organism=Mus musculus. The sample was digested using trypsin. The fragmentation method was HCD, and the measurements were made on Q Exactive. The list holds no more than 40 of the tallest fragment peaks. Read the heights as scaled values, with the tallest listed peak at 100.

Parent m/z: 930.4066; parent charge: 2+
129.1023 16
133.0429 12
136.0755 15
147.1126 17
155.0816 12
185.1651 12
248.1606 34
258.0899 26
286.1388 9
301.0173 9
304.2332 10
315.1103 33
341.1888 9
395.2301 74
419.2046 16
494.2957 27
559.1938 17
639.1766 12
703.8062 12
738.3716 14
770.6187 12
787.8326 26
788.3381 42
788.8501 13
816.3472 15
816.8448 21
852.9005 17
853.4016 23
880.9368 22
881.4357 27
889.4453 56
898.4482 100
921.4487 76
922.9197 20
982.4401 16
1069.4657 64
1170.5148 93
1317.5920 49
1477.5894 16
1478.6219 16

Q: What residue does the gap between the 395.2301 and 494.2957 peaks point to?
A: The separation is 99.0656, consistent with valine (V) at residue mass 99.0684.

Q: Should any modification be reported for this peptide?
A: Yes, this peptide carries carbamidomethylation on C5.

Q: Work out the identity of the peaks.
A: 129.1023 y1-H2O; 133.0429 immonium C(cam); 147.1126 y1; 155.0816 internal-GP; 248.1606 y2; 258.0899 internal-PC(+57.02); 286.1388 b3; 315.1103 internal-GPC(+57.02); 395.2301 y3; 494.2957 y4; 738.3716 y6; 787.8326 y13²⁺; 788.3381 y13²⁺ M+1; 816.3472 y14²⁺; 816.8448 y14²⁺ M+1; 853.4016 y7; 982.4401 y8; 1069.4657 y9; 1170.5148 y10; 1317.5920 y11; 1477.5894 y12

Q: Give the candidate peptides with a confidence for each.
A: LDGPC(+57.02)FTSEDEDVFTK
Conf.: very high, 99%

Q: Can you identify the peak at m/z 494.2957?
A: The ion y4 accounts for m/z 494.2957: the last 4 residues (VFTK), charge 1+.

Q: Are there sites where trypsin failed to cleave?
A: No.

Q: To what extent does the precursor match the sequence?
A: Calc. m/z 930.4038, error +3.0 ppm.

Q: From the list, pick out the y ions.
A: y1, y2, y3, y4, y6, y7, y8, y9, y10, y11, y12, y13 and y14.